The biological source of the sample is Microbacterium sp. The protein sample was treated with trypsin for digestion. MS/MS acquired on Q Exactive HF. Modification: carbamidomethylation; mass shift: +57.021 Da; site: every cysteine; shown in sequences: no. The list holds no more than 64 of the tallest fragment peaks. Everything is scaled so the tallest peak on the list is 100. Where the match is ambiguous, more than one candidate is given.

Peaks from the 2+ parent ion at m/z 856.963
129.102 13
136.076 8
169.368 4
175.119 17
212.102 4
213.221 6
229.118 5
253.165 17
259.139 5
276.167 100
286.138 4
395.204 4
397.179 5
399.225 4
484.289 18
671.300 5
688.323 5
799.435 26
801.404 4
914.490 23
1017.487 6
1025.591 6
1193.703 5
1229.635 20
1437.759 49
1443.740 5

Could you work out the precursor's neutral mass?
By the relation M = (m/z − 1.00728) × 2, M is 1711.911 Da.

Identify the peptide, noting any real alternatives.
{"LRVDLSDLLPAEDTR": 0.99}

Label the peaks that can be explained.
y1+ at 175.119, int(DL) at 229.118, b2-NH3+ at 253.165, y2-NH3+ at 259.139, y2+ at 276.167, b4+ at 484.289, y6-NH3+ at 671.300, y6+ at 688.323, b7+ at 799.435, y7+ at 801.404, y8+ at 914.490, b9+ at 1025.591, b11+ at 1193.703, y11+ at 1229.635, b13+ at 1437.759, y13+ at 1443.740

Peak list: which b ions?
b4, b7, b9, b11 and b13.

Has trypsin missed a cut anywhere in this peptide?
1, after R2.

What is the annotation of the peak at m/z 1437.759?
Peak m/z 1437.759 -> b13+: the first 13 residues (LRVDLSDLLPAED), charge 1+.